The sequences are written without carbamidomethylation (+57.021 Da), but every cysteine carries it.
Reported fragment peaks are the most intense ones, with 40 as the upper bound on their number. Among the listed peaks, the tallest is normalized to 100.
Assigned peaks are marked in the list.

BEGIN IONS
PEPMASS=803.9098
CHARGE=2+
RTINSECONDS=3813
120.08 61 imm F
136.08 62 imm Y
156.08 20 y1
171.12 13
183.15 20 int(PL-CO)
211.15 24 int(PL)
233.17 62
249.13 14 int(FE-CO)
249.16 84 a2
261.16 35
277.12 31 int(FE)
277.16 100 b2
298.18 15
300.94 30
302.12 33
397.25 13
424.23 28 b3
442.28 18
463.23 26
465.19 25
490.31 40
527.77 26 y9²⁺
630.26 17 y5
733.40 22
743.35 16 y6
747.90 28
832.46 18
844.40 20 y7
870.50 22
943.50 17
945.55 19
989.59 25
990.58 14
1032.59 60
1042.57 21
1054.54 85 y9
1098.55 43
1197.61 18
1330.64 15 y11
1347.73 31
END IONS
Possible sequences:
* LYFEPLTIEDVMH: 80%
* LYFEPLTLEDVMH: 15%

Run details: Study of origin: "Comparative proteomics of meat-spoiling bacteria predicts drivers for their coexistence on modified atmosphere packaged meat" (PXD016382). Experimental condition: material: bacterial cells; medium: meat simulation medium; time: exponential growth phase. Protease used: trypsin. Instrument: Q Exactive HF-X (fragmentation by HCD).